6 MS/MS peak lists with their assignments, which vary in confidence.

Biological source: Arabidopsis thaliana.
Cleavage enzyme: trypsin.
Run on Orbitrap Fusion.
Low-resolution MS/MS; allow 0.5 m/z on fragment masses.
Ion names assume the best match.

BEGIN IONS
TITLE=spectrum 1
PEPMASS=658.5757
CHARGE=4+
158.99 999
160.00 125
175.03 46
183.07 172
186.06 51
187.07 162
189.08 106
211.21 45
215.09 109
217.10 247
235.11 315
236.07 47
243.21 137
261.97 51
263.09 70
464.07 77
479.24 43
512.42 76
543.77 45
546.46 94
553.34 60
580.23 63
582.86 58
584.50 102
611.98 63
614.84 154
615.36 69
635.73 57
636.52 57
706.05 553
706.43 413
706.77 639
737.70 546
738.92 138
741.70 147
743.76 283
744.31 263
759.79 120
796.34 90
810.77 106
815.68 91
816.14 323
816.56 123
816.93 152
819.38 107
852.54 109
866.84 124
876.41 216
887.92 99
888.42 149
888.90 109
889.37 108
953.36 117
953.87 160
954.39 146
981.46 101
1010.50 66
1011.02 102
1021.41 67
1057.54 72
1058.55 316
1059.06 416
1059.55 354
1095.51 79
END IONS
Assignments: 175.03 -> y1, 796.34 -> y5, 981.46 -> y7, 1095.51 -> y8, 819.38 -> y12^2, 888.42 -> y13^2, 953.87 -> y14^2, 1058.55 -> y16^2, 706.05 -> y16^3, 743.76 -> y17^3, 816.14 -> y19^3, 187.07 -> b2, 158.99 -> W immonium
Assignment: SVSELPIMHQDWLNGKEFK(+57.02)C(+57.02)R [very weak, 30%] / SVSELPIMHQDWLNGK(+57.02)EFKC(+57.02)R [very weak, 20%] / SVSELPIMHQDWLNGKE(+57.02)FKC(+57.02)R [very weak, 15%]
These differ only in where the modification sits.

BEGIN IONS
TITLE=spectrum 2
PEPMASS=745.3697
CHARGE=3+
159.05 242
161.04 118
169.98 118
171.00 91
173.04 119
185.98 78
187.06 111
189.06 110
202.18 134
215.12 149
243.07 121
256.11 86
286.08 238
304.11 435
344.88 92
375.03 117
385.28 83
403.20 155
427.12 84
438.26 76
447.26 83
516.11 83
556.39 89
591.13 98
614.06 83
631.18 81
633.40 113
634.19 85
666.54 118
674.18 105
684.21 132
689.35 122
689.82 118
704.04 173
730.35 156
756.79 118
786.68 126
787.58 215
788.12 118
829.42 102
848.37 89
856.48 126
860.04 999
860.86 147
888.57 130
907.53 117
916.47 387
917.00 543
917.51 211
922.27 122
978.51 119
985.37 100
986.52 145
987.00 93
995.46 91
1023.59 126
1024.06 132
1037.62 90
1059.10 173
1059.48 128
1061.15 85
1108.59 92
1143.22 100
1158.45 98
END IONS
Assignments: 447.26 -> y3, 787.58 -> y6, 888.57 -> y7, 730.35 -> y12^2, 788.12 -> y13^2, 860.04 -> y15^2, 916.47 -> y16^2, 1023.59 -> y18^2, 189.06 -> b2, 304.11 -> b3, 403.20 -> b4, 516.11 -> b5, 987.00 -> b18^2, 438.26 -> y11-18^3, 286.08 -> b3-18, 161.04 -> a2, 674.18 -> b13^2 or y5
Assignment: TSDVIGSDEGTHFTLQVK(+57.02)DK [weak, 50%] / TSDVIGSDEGTHFTLQVKDK(+57.02) [very weak, 15%] / TSDVIGSDEGTHFTLQVKD(+57.02)K [very weak, 10%]
These differ only in where the modification sits.

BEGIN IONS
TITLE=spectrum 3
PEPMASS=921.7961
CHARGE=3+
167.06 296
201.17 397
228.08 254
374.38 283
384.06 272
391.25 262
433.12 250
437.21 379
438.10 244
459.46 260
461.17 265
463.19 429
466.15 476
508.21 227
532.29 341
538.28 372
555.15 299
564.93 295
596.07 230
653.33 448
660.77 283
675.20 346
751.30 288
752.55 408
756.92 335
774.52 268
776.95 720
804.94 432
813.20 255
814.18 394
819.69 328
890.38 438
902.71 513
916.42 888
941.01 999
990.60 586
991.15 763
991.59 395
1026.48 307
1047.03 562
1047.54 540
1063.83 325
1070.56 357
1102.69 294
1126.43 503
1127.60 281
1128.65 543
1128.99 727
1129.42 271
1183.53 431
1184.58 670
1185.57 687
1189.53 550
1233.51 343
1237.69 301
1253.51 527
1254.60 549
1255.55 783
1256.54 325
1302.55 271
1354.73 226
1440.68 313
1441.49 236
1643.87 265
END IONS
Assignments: 538.28 -> y4, 1102.69 -> y9, 1189.53 -> y10, 1302.55 -> y11, 890.38 -> y15^2, 941.01 -> y16^2, 990.60 -> y17^2, 660.77 -> y17^3, 1047.03 -> y18^2, 1128.99 -> y19^2, 819.69 -> y21^3, 437.21 -> b4, 508.21 -> b5, 675.20 -> b12^2, 1063.83 -> b19^2, 391.25 -> y3-18, 813.20 -> y14-18^2, 1643.87 -> b15-18
Assignment: SGYEAYLVTHNLLISH(+57.02)AEAVEAYR [weak, 55%] / SGYEAYLVTHNLLISHAE(+57.02)AVEAYR [very weak, 15%]
These differ only in where the modification sits.

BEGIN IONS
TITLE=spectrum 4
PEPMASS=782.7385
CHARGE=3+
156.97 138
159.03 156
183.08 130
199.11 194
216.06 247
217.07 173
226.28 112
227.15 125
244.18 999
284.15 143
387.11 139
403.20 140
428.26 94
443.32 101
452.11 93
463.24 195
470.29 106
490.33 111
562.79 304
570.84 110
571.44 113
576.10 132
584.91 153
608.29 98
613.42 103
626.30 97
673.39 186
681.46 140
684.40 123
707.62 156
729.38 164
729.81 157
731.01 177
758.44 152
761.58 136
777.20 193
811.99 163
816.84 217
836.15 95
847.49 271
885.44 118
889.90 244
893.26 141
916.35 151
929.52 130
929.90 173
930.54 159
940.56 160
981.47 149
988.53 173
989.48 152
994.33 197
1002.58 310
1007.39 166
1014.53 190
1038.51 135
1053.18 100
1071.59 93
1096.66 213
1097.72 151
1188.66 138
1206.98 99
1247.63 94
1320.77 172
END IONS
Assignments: 244.18 -> y2, 490.33 -> y4, 981.47 -> y9, 1096.66 -> y10, 889.90 -> y17^2, 227.15 -> b2, 284.15 -> b3, 1014.53 -> b10, 626.30 -> b12^2, 811.99 -> b16^2, 847.49 -> b17^2, 1002.58 -> b19^2, 199.11 -> a2, 1097.72 -> y10+i
Assignment: IIGFHGFAGNHVN(+0.98)SIGAYFVPK [strong, 95%]
Mass error: -0.9 ppm; Cleavages seen: 11 of 21; Protein's organism: Arabidopsis thaliana

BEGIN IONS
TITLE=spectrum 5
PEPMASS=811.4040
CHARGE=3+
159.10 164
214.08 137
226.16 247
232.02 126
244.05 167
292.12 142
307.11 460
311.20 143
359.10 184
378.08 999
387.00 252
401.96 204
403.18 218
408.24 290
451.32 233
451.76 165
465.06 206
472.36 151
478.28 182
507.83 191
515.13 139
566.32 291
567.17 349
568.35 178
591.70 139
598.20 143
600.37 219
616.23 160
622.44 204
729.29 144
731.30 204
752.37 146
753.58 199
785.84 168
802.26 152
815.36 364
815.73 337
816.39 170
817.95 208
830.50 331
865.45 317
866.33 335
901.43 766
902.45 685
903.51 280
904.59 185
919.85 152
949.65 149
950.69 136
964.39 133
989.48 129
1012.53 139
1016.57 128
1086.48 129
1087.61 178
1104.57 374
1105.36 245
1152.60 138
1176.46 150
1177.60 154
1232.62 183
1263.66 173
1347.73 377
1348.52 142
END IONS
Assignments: 307.11 -> y2, 378.08 -> y3, 815.36 -> y7, 408.24 -> y7^2, 989.48 -> y9, 1104.57 -> y10, 1232.62 -> y12, 1347.73 -> y13, 830.50 -> b8, 901.43 -> b9, 451.32 -> b9^2, 507.83 -> b10^2, 1086.48 -> y10-18
Assignment: TAIKETDAAIAN(+0.98)GADSSPQLVAC(+57.02)K [strong, 90%]
Mass error: +0.0 ppm; Cleavages seen: 10 of 23

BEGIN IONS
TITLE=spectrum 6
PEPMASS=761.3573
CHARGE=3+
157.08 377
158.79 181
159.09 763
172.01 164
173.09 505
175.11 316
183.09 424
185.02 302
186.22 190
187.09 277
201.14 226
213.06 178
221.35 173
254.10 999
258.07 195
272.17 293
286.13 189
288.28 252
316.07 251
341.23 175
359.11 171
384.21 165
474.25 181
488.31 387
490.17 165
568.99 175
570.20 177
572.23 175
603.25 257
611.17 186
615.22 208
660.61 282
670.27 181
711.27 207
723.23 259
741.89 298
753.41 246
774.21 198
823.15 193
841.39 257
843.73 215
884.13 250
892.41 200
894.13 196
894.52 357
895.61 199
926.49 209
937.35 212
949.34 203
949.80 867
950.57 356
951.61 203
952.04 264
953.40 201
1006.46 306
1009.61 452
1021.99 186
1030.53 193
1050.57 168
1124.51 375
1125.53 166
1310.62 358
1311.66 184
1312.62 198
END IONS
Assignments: 488.31 -> y4, 603.25 -> y5, 894.52 -> y8, 1009.61 -> y9, 1124.51 -> y10, 1310.62 -> y11, 741.89 -> y13^2, 892.41 -> y16^2, 949.80 -> y18^2, 201.14 -> b2, 272.17 -> b3, 723.23 -> b15^2, 926.49 -> b19^2, 183.09 -> b2-18, 254.10 -> b3-18, 173.09 -> a2, 159.09 -> W immonium, 895.61 -> y8+i, 1125.53 -> y10+i, 1311.66 -> y11+i
Assignment: LSAIGGDEGTAWDDGAYDGVK(+57.02)K [weak, 45%] / LSAIGGDEGTAWDDGAYDGVKK(+57.02) [very weak, 25%]
These differ only in where the modification sits.